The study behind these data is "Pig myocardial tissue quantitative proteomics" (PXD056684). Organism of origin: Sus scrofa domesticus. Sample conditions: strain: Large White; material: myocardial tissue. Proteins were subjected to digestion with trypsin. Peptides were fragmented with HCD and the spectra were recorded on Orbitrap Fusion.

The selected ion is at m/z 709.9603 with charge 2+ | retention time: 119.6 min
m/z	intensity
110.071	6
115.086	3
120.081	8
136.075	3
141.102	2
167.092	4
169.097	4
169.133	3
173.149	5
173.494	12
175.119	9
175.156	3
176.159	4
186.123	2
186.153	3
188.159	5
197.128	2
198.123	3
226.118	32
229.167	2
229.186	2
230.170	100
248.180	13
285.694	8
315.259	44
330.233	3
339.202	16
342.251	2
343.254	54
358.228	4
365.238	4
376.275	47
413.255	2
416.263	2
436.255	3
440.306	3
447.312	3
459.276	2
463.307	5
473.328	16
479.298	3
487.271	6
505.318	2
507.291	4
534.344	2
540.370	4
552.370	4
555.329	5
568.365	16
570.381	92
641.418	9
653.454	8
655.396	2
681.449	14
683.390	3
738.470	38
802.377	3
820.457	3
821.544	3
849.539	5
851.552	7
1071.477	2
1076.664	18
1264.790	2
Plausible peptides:
1. (+229.16)-IPQLPAPPK(+229.16) | 99%
Elemental formula: C62[13C]8H117N13[15N]2O15 | Calculated monoisotopic mass: 1417.9063 Da | Cleavages seen: 8 of 8
Fragment annotation:
141.102	internal PA-CO
169.097	internal PA
198.123	internal PQ-CO
226.118	internal PQ
230.170	cleaved tag
315.259	a1
339.202	internal PQL
343.254	b1
376.275	y1
436.255	internal PQLP
440.306	b2
473.328	y2
507.291	internal PQLPA
540.370	a3
552.370	y3-H2O
568.365	b3
570.381	y3
641.418	y4
653.454	a4
681.449	b4
738.470	y5
821.544	a6
849.539	b6
851.552	y6
1076.664	y8